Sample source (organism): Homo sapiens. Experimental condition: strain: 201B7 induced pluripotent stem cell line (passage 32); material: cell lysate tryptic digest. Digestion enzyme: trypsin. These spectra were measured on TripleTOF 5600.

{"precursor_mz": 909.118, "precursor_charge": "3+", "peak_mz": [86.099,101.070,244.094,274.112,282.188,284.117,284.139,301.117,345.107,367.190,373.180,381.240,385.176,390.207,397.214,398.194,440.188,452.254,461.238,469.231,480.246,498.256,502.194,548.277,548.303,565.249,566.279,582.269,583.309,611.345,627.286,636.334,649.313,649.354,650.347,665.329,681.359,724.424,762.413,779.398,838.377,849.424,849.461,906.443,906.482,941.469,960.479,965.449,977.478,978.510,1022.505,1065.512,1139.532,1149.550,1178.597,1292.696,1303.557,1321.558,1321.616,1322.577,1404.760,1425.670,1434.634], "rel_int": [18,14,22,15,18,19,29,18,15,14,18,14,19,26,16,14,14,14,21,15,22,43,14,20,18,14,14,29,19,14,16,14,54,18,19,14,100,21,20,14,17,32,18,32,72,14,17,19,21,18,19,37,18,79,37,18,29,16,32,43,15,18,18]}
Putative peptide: VGQDPALPADTLLLGDGDAGSLTSASQR (strong, 90%)
Modified residues: none | Chemical formula: C114H189N33O44 | Monoisotopic mass: 2724.3566 Da | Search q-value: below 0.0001 | Taxon: Homo sapiens
Fragment assignments: {"immonium L/I": 86.099, "immonium Q": 101.070, "int(GDA)": 244.094, "int(GDGD)": 345.107, "y3-NH3": 373.180, "y3": 390.207, "y4": 461.238, "y10-H2O(2+)": 480.246, "int(PADTL)": 498.256, "y5": 548.277, "y12-H2O(2+)": 566.279, "b7": 681.359, "y7": 762.413, "b9": 849.461, "y9": 906.482, "y10-NH3": 960.479, "b11": 1065.512, "y12": 1149.550, "b12": 1178.597, "y14": 1321.616, "b14": 1404.760}